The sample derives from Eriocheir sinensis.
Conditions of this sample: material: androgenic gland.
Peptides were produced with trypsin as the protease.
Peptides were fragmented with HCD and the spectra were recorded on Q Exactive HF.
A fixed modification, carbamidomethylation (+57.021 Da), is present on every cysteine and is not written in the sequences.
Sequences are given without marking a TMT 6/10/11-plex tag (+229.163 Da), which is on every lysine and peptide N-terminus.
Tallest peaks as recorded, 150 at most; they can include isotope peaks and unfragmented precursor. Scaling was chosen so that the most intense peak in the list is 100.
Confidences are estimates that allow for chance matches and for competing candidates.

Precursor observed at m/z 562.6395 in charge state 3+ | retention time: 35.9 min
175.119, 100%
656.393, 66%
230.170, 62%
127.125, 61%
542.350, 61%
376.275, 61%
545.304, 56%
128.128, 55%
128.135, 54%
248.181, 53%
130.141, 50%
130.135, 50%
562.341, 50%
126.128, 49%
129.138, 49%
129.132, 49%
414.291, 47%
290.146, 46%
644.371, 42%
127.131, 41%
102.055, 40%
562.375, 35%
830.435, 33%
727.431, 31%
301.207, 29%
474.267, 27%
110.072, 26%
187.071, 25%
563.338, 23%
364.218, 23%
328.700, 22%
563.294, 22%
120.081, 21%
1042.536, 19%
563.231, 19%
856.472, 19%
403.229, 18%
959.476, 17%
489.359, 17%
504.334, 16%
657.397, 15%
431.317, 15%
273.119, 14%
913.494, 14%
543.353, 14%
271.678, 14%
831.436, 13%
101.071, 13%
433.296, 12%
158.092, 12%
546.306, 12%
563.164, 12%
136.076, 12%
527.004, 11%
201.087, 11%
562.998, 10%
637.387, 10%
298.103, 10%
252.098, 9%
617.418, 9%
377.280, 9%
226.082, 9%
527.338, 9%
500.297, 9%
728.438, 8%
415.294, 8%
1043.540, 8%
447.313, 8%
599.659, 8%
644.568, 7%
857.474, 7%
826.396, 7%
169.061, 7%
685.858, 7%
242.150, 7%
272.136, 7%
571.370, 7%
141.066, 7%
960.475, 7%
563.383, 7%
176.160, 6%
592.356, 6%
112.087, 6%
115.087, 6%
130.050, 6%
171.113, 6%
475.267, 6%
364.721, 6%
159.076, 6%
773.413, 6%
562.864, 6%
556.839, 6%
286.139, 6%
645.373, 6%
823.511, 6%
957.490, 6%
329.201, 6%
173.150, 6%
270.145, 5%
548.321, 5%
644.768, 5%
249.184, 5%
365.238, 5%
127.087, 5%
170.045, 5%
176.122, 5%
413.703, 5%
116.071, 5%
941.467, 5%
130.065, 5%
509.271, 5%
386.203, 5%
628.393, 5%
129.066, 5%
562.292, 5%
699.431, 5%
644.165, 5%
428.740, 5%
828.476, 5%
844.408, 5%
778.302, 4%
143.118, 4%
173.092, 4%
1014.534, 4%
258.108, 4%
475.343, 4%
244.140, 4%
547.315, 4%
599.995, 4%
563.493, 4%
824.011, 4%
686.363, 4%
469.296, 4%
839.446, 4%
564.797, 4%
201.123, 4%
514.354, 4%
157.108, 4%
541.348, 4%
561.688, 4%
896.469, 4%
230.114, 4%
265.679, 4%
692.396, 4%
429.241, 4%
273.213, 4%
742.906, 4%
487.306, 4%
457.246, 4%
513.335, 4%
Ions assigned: 175.119 y1, 290.146 y2, 403.229 y3, 474.267 y4, 545.304 y5, 644.371 y6, 773.413 y7, 830.435 y8, 959.476 y9, 301.207 b1, 414.291 b2, 542.350 b3, 656.393 b4, 727.431 b5, 856.472 b6, 913.494 b7, 1042.536 b8, 157.108 y1-H2O, 158.092 y1-NH3, 272.136 y2-H2O, 273.119 y2-NH3, 386.203 y3-NH3, 941.467 y9-H2O, 839.446 b6-NH3, 896.469 b7-NH3, 273.213 a1, 514.354 a3, 699.431 a5, 828.476 a6, 1014.534 a8, 143.118 internal VA-CO, 159.076 internal EG-CO, 169.061 internal EG-H2O, 171.113 internal VA, 173.092 internal AE-CO, 187.071 internal EG, 201.087 internal AE, 242.150 internal LQ, 258.108 internal AEG, 286.139 internal GEV, 101.071 immonium Q, 102.055 immonium E, 112.087 immonium R-NH3, 230.170 cleaved tag, 126.128 tag reporter, 127.125 tag reporter, 127.131 tag reporter, 128.128 tag reporter, 128.135 tag reporter, 129.132 tag reporter, 129.138 tag reporter, 130.135 tag reporter, 130.141 tag reporter, 176.122 y1 iso1, 415.294 b2 iso1, 475.267 y4 iso1, 543.353 b3 iso1, 546.306 y5 iso1, 645.373 y6 iso1, 657.397 b4 iso1, 728.438 b5 iso1, 831.436 y8 iso1, 857.474 b6 iso1, 960.475 y9 iso1, 1043.540 b8 iso1
Match: ALQNAEGEVAALN(+0.98)R - very high, 99%
Molecular formula: C68[13C]4H121N20[15N]O25; Monoisotopic mass: 1684.8947 Da; Precursor error: +1.2 ppm; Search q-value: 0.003; Measured neutral mass: 1684.897 Da; Stretches of unproven order: none